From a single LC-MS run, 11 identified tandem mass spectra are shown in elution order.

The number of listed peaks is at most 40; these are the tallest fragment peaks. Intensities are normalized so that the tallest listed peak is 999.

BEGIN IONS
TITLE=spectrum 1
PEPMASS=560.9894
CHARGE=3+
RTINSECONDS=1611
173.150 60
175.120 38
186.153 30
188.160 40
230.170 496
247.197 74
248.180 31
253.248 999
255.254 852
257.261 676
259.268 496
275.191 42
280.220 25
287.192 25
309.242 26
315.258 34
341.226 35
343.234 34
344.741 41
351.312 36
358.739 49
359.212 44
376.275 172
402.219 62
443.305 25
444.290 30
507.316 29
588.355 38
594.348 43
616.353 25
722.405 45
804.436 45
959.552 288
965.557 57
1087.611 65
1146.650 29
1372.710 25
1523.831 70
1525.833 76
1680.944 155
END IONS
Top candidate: (tmt)-K(tmt)EAGDQSMK(tmt) (prob. 90%)
Peak identities: 230.170 = whole tag | 358.739 = b2²⁺ | 376.275 = y1 | 507.316 = y2 | 594.348 = y3 | 722.405 = y4 | 959.552 = b5 | 1087.611 = b6 | 1680.944 = prec

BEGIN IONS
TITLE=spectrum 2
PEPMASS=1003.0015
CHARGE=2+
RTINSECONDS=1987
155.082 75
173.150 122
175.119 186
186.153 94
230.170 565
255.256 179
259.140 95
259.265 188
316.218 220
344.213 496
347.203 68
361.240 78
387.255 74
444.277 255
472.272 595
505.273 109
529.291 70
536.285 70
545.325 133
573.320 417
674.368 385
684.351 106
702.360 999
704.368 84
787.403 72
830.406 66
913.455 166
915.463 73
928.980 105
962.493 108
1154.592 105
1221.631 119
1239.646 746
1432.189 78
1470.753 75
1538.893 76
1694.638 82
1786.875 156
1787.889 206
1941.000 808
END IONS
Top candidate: (tmt)-NQTEPGGLGAM(ox)AQSAATR (prob. 99%)
Peak identities: 155.082 = internal PG | 175.119 = y1 | 230.170 = whole tag | 259.140 = y2-NH3 | 316.218 = a1 | 344.213 = b1 | 347.203 = y3 | 444.277 = a2 | 472.272 = b2 | 505.273 = y5 | 545.325 = a3 | 573.320 = b3 | 674.368 = a4 | 684.351 = b4-H2O | 702.360 = b4 | 704.368 = y7 | 787.403 = y8-CH4SO | 913.455 = b7 | 915.463 = y10-CH4SO | 1154.592 = b10 | 1239.646 = y14-CH4SO

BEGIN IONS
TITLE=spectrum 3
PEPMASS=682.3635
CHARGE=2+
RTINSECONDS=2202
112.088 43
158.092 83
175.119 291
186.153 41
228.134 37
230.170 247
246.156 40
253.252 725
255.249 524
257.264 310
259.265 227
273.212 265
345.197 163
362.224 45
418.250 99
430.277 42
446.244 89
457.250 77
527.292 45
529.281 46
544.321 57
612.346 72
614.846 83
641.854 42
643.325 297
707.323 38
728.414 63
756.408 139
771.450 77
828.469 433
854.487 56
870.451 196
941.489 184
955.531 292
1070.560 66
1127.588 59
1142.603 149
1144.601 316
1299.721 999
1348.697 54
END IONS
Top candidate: (tmt)-DTM(ox)NINALAR (prob. 90%)
Peak identities: 112.088 = imm(R-NH3) | 158.092 = y1-NH3 | 175.119 = y1 | 230.170 = whole tag | 246.156 = y2 | 345.197 = b1 | 418.250 = a2 | 430.277 = y4 | 446.244 = b2 | 527.292 = y5-NH3 | 529.281 = b3-CH4SO | 544.321 = y5 | 643.325 = b4-CH4SO | 707.323 = b4 | 756.408 = b5-CH4SO | 771.450 = y7 | 854.487 = y8-CH4SO | 870.451 = b6-CH4SO | 941.489 = b7-CH4SO | 955.531 = y9-CH4SO

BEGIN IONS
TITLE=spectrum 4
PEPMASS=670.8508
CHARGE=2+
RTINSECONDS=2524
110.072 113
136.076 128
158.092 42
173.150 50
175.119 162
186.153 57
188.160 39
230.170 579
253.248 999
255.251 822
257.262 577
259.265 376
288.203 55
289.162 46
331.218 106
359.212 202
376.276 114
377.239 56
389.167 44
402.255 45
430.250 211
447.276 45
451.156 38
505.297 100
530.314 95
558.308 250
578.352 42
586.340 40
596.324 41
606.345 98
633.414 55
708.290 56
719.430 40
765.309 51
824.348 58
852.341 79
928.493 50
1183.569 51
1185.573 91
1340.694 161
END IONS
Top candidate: [+229.1629]-EAC[+45.9877]EGSLK[+229.1629] (prob. 90%)
Peak identities: 230.170 = whole tag | 331.218 = a1 | 359.212 = b1 | 376.276 = y1 | 402.255 = a2 | 430.250 = b2 | 633.414 = y4 | 708.290 = b4 | 765.309 = b5 | 824.348 = a6 | 852.341 = b6 | 1340.694 = prec

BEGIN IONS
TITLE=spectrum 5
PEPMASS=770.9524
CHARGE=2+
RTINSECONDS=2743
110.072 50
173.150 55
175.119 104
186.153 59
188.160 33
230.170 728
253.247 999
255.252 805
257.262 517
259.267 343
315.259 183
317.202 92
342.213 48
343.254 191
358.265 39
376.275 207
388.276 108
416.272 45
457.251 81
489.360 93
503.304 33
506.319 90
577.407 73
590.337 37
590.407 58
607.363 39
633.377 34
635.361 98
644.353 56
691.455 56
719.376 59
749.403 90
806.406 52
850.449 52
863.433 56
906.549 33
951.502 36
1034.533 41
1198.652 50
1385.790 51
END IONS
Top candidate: (tmt)-IYENTTTIK(tmt) (prob. 99%)
Peak identities: 230.170 = whole tag | 315.259 = a1 | 343.254 = b1 | 358.265 = y1-H2O | 376.275 = y1 | 489.360 = y2 | 506.319 = b2 | 590.407 = y3 | 607.363 = a3 | 635.361 = b3 | 691.455 = y4 | 749.403 = b4 | 850.449 = b5 | 906.549 = y6 | 951.502 = b6 | 1034.533 = b7-H2O | 1198.652 = y8

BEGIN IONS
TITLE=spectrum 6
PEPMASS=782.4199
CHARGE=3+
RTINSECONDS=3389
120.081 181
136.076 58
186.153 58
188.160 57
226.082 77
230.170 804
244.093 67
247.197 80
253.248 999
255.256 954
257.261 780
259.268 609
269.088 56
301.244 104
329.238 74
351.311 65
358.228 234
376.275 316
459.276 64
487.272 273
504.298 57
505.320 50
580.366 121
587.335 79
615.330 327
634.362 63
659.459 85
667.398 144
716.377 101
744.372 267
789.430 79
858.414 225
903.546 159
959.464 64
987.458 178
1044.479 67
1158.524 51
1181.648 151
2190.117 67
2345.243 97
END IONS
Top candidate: (tmt)-VNSTTGFIDYDRLEEK(tmt) (prob. 90%)
Peak identities: 120.081 = imm(F) | 136.076 = imm(Y) | 230.170 = whole tag | 301.244 = a1 | 329.238 = b1 | 376.275 = y1 | 505.320 = y2 | 634.362 = y3 | 789.430 = b6 | 903.546 = y5 | 2345.243 = prec

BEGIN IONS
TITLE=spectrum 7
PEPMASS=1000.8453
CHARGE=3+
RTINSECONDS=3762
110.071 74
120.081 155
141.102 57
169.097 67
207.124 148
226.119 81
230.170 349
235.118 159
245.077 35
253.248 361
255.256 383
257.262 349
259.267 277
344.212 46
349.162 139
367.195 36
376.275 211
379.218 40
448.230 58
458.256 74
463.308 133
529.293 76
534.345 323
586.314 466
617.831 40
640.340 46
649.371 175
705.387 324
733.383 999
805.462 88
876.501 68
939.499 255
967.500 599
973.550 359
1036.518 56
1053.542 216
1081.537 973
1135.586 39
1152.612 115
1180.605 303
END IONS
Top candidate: (tmt)-NNAGFPHNVVFDEDEIPAGVDASK(tmt) (prob. 99%)
Peak identities: 110.071 = imm(H) | 120.081 = imm(F) | 141.102 = internal PA-CO | 169.097 = internal PA | 207.124 = internal PH-CO | 226.119 = internal PAG | 230.170 = whole tag | 235.118 = internal PH | 245.077 = internal DE | 344.212 = b1 | 349.162 = internal PHN | 376.275 = y1 | 448.230 = internal PHNV | 458.256 = b2 | 463.308 = y2 | 529.293 = b3 | 534.345 = y3 | 586.314 = b4 | 640.340 = b10²⁺ | 649.371 = y4 | 705.387 = a5 | 733.383 = b5 | 805.462 = y6 | 876.501 = y7 | 939.499 = a7 | 967.500 = b7 | 973.550 = y8 | 1053.542 = a8 | 1081.537 = b8 | 1152.612 = a9 | 1180.605 = b9

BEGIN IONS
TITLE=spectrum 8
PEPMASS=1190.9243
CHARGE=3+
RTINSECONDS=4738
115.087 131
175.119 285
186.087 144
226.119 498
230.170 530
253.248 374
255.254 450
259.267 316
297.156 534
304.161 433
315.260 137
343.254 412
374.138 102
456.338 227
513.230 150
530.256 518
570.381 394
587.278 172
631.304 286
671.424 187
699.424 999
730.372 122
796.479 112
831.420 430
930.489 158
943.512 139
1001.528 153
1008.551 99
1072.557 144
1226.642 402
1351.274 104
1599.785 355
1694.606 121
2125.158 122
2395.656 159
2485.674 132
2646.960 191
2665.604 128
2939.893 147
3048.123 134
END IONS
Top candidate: (tmt)-LINEPM(ox)EGGEGNLLGQMAGGMPQAVTVTPEER (prob. 99%)
Peak identities: 175.119 = y1 | 186.087 = internal GQ | 226.119 = internal PQ | 230.170 = whole tag | 297.156 = internal PQA | 304.161 = y2 | 315.260 = a1 | 343.254 = b1 | 374.138 = internal EPM(ox) | 456.338 = b2 | 513.230 = y4-NH3 | 530.256 = y4 | 570.381 = b3 | 631.304 = y5 | 671.424 = a4 | 699.424 = b4 | 730.372 = y6 | 796.479 = b5 | 831.420 = y7 | 930.489 = y8 | 943.512 = b6 | 1001.528 = y9 | 1008.551 = b7-CH4SO | 1072.557 = b7 | 1226.642 = y11 | 1599.785 = b13

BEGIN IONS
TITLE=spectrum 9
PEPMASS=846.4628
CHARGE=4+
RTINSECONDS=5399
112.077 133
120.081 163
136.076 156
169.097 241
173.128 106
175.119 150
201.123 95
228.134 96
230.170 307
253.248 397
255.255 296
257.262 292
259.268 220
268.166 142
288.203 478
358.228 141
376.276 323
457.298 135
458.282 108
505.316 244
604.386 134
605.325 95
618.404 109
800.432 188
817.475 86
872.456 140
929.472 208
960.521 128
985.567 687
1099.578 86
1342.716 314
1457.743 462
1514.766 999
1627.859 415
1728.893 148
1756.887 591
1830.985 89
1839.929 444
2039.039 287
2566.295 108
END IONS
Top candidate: (tmt)-QVATVDREVDDGIETISLNLPAVITTDLR (prob. 90%)
Peak identities: 169.097 = internal PA | 173.128 = internal TV-CO | 175.119 = y1 | 201.123 = internal TV | 228.134 = internal LN | 230.170 = whole tag | 268.166 = internal PAV | 288.203 = y2 | 358.228 = b1 | 457.298 = b2 | 605.325 = y5 | 817.475 = y7 | 929.472 = b15²⁺ | 985.567 = y9 | 1342.716 = b10 | 1457.743 = b11 | 1514.766 = b12 | 1627.859 = b13 | 1728.893 = a14 | 1756.887 = b14 | 1839.929 = b15-H2O

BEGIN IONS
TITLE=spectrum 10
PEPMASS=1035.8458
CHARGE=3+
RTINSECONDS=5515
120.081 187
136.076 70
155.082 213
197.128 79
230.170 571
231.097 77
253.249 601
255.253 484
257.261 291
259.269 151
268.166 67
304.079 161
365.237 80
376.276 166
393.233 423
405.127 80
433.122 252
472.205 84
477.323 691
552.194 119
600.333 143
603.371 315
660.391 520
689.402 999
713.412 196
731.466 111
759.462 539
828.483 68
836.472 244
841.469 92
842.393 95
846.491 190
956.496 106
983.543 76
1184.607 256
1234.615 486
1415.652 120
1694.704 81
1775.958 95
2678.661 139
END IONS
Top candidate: [+229.1629]-YPIGVSSEGDITELPGC[+45.9877]EFFPDTK[+229.1629] (prob. 90%)
Peak identities: 120.081 = imm(F) | 136.076 = imm(Y) | 155.082 = internal PG | 230.170 = whole tag | 231.097 = internal TE | 268.166 = internal PIG | 304.079 = internal PGC[+45.9877] | 365.237 = a1 | 376.276 = y1 | 393.233 = b1 | 433.122 = internal PGC[+45.9877]E | 477.323 = y2 | 603.371 = b3 | 660.391 = b4 | 689.402 = y4 | 731.466 = a5 | 759.462 = b5 | 828.483 = b6-H2O | 836.472 = y5 | 846.491 = b6 | 983.543 = y6 | 1234.615 = b10 | 1415.652 = y10

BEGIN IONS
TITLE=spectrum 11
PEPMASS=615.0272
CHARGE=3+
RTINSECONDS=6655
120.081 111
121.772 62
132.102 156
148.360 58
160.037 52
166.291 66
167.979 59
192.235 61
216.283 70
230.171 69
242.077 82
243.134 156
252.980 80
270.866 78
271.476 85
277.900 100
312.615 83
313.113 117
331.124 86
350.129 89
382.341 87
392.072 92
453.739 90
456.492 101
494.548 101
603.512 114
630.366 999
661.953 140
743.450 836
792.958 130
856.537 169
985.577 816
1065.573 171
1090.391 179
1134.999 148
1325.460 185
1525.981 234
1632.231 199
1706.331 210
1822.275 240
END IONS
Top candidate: (tmt)-ITGEILEIVAGSDALI (prob. 90%)
Peak identities: 132.102 = y1 | 230.171 = whole tag | 243.134 = internal EI | 331.124 = internal AGSD | 630.366 = b4 | 743.450 = b5 | 856.537 = b6 | 985.577 = b7

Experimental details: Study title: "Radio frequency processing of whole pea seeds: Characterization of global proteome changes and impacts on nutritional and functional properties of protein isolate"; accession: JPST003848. The origin of the sample is Lathyrus oleraceus subsp. oleraceus. Protein isolate from pea seeds, TMT labelling, fractionation into 8 fractions per plex, LC-MS/MS on Q Exactive. Experimental condition: material: seed protein isolate. Digestion: trypsin. Tandem mass spectra were obtained on Q Exactive.